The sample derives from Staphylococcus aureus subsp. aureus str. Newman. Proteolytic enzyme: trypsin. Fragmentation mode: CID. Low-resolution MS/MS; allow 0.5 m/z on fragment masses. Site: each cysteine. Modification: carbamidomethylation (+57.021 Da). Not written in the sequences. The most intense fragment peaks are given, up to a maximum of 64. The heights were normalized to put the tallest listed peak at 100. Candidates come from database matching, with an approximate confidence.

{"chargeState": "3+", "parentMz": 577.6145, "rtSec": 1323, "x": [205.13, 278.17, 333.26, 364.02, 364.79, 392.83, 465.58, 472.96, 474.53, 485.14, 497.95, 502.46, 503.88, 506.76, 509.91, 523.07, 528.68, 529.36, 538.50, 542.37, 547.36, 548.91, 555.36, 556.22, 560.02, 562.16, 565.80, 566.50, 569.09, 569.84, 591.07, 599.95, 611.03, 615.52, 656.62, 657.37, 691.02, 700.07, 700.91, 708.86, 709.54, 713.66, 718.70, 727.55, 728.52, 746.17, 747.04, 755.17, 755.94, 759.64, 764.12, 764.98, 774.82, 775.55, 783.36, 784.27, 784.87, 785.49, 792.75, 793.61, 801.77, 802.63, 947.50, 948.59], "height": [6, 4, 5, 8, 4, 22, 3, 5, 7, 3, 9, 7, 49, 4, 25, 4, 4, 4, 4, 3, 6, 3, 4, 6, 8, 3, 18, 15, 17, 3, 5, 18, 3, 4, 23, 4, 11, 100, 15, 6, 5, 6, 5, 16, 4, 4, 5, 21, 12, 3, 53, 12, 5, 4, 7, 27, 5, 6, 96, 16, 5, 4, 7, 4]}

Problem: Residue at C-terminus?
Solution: Residue: lysine (K).

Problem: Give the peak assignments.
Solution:
205.13,b2+
278.17,y2+
333.26,b3+
392.83,y7++
474.53,b8++
502.46,y4+
503.88,y13-H2O+++
509.91,y13+++
599.95,y10++
615.52,b11++
656.62,y11++
691.02,y12-H2O++
700.07,y12++
709.54,y6-H2O+
727.55,y6+
728.52,y6+ 13C
755.17,y13-H2O++
764.12,y13++
792.75,y14++
947.50,b8+
948.59,b8+ 13C

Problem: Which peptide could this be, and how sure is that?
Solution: FGQSIREEGPQSHMK (high, 99%)

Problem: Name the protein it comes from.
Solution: Phospho-N-acetylmuramoyl-pentapeptide-transferase (mraY, A6QG82), residues 29 to 43.

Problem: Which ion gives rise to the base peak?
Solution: The ion at m/z 700.07 is y12++, corresponding to the last 12 residues (SIREEGPQSHMK), charge 2+.